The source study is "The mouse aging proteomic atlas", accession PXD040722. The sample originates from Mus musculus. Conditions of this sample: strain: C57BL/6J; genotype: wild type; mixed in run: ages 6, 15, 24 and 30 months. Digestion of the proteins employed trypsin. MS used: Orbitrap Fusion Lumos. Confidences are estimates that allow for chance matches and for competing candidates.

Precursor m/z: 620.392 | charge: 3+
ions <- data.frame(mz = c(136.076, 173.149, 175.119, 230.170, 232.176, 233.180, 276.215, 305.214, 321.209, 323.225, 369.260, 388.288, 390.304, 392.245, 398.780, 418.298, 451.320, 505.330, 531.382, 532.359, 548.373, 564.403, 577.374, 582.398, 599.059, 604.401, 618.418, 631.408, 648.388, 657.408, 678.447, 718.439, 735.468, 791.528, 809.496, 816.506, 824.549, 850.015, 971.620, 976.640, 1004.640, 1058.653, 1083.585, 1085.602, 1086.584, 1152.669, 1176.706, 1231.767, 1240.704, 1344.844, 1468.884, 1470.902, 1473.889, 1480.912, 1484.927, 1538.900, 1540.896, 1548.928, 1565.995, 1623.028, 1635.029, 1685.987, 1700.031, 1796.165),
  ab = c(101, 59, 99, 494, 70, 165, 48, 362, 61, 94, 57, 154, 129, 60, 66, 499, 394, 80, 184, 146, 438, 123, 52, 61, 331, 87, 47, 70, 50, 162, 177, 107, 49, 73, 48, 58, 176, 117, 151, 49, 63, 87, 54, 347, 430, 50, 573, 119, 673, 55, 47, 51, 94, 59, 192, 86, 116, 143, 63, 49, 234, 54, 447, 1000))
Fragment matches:
305.214: cleaved tag
369.260: b1++
451.320: y1
564.403: y2
599.059: parent-CH4SO+++
648.388: b6++
678.447: y3
791.528: y4
824.549: b2
971.620: y6-CH4SO
1004.640: b4-CH4SO
1058.653: y7-CH4SO
1231.767: b6-CH4SO
1344.844: b7-CH4SO
Match: [TMTpro]-K[TMTpro]SPM[Oxidation]INLK[TMTpro]
Reliability: 0.90
Alternatives: none
Chemical formula: C65[13C]21H150N14[15N]6O21S
Share of listed intensity explained: 20%
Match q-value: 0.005
Observed mass: 1858.154 Da